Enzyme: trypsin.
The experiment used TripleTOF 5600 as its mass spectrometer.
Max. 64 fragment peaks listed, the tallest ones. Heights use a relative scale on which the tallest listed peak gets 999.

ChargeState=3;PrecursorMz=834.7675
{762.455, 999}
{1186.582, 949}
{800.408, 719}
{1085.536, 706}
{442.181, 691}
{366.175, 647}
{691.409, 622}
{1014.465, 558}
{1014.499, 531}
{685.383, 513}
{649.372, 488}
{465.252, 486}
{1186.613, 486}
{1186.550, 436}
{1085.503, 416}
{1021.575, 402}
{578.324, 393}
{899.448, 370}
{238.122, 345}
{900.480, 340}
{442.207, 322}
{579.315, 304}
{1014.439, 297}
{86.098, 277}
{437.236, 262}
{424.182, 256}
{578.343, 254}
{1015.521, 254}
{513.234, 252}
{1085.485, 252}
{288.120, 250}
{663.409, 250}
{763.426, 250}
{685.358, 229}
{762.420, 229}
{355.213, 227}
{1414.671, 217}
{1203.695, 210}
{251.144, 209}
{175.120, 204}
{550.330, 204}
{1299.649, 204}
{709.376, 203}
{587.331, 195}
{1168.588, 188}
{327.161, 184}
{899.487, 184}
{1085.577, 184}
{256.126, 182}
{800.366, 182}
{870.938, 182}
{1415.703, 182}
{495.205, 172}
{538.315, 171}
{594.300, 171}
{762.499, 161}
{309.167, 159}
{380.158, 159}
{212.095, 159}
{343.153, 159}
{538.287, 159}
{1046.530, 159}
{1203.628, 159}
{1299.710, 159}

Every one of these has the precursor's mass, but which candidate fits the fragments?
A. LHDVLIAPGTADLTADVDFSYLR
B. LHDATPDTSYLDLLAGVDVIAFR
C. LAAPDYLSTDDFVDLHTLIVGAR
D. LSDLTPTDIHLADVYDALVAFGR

Answer: A
The matched b and y ions number 17 for A, 2 for B, 1 for C and 1 for D.

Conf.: 0.99
Peak assignments: 86.098 (immonium L/I), 175.120 (y1), 256.126 (int PGT), 366.175 (b3), 465.252 (b4), 550.330 (a5), 578.324 (b5), 685.358 (y5), 691.409 (b6), 709.376 (b14^2), 762.455 (b7), 800.408 (y6), 870.938 (y16^2), 899.448 (y7), 900.480 (b18-18^2), 1014.499 (y8), 1085.536 (y9), 1186.582 (y10), 1203.628 (b12), 1299.649 (y11), 1414.671 (y12)